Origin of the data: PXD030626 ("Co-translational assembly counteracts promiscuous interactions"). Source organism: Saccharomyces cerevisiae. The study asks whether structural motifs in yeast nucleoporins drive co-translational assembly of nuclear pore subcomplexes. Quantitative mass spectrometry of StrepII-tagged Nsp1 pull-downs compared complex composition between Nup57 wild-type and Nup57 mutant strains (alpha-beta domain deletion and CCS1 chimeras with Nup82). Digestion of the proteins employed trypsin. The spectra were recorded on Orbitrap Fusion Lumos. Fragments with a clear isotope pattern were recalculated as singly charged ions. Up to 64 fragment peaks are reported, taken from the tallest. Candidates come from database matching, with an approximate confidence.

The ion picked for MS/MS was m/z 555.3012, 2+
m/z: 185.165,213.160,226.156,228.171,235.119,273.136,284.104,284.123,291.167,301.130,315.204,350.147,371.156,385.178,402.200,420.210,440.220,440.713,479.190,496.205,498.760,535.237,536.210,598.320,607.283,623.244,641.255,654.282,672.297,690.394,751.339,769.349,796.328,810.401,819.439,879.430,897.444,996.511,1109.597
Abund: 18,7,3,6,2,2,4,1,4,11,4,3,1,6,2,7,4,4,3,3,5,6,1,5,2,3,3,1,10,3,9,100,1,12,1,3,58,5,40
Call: IVKPHDEGSK (prob. 99%)
Calculated mass: 1108.5877 Da | Error: +0.2 ppm | Intensity explained: 87% | Bond coverage: 7 of 9 | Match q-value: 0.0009 | Neutral mass: 1108.588 Da | Peptide ends: one end was not made by the enzyme | Stretches of unproven order: G8-K10
Ions assigned: y7+ at 769.349 | y8+ at 897.444 | precursor+ at 1109.597 | a2+ at 185.165 | y6+ at 672.297 | y7-H2O+ at 751.339 | y4+ at 420.210 | b2+ at 213.160 | int VK at 228.171 | y7++ at 385.178 | y5+ at 535.237 | y9+ at 996.511 | y9++ at 498.760 | y8-H2O++ at 440.220 | y8-NH3++ at 440.713 | y3+ at 291.167 | y8-H2O+ at 879.430 | int PHDEGS at 623.244 | int KP at 226.156 | int PHD at 350.147 | int PHDE at 479.190 | b6+ at 690.394 | int PH at 235.119 | y4-H2O+ at 402.200 | int PHDEG at 536.210 | b7+ at 819.439 | y6-H2O+ at 654.282